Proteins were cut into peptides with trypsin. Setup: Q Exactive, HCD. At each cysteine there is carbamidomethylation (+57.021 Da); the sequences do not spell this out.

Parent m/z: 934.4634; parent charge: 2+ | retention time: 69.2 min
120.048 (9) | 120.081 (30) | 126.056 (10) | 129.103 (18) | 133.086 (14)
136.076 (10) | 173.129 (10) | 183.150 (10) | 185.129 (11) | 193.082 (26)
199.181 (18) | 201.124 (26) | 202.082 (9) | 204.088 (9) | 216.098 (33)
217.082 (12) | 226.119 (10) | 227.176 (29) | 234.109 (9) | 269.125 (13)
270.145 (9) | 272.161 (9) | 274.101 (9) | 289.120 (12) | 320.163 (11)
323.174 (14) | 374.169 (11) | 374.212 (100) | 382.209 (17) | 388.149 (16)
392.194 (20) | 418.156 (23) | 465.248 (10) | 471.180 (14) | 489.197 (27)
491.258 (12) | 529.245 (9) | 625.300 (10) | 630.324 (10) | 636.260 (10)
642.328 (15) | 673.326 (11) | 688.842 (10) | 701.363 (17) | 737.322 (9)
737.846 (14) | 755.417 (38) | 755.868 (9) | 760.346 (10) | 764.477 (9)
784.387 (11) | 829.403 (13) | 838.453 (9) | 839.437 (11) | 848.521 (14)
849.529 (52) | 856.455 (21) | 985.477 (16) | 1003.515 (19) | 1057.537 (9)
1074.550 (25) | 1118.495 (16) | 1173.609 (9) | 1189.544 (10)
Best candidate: LIM(+15.99)PGNITFATNSDAISS (0.90)
Mods: oxidation on M3
Theoretical neutral mass: 1866.9033 Da
Precursor mass error: +4.8 ppm
Intensity explained: 46%
Backbone bonds with an ion: 8 of 17
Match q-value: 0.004
Cleavage: one end was not made by the enzyme
Residues the ladder does not order: P4-N6, T11-I16
Fragment matches: 120.081 is immonium F, 193.082 is y2+, 199.181 is a2+, 227.176 is b2+, 269.125 is internal PGN, 272.161 is internal AIS, 274.101 is internal SDA, 320.163 is internal TFA, 374.169 is internal ATNS, 374.212 is b3+, 382.209 is internal PGNI, 388.149 is internal NSDA, 418.156 is internal TNSD, 625.300 is b6-NH3+, 630.324 is internal PGNITF, 642.328 is b6+, 755.417 is b7+, 838.453 is b8-H2O+, 839.437 is b8-NH3+, 856.455 is b8+, 1003.515 is b9+, 1057.537 is b10-NH3+, 1074.550 is b10+